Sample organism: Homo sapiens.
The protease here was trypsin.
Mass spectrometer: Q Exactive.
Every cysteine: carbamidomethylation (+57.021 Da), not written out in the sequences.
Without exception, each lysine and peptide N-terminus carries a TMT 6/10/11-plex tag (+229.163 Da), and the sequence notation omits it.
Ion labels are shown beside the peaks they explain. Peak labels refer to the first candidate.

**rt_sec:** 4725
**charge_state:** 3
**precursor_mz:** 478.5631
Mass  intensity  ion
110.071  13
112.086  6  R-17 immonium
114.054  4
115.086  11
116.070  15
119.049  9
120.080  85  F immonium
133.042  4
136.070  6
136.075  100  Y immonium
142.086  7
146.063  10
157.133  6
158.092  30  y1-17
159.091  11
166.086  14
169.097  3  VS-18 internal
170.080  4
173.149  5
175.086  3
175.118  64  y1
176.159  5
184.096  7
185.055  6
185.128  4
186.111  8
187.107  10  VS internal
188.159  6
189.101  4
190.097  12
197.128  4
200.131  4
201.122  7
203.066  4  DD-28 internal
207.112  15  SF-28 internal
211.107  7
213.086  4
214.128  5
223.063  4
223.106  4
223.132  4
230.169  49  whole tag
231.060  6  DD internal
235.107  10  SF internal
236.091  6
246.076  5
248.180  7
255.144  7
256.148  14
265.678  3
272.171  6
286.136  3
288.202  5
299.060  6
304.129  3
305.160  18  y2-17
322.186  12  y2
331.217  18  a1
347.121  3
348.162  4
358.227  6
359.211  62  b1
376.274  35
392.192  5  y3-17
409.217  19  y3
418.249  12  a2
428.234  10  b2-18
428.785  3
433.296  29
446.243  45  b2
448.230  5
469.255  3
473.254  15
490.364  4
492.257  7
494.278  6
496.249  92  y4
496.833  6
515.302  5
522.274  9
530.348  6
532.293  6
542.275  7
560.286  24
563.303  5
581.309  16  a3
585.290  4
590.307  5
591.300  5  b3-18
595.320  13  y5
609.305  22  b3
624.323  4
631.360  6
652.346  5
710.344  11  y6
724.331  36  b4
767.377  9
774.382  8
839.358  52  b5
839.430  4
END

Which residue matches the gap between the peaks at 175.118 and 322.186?
The gap is 147.068, which matches phenylalanine (F), residue mass 147.068.

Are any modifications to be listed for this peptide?
None.

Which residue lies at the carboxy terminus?
Arginine, written R.

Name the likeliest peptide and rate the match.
{"ESYDDVSSFR": "confident"}

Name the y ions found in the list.
y1, y2, y3, y4, y5 and y6.

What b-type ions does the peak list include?
b1, b2, b3, b4 and b5.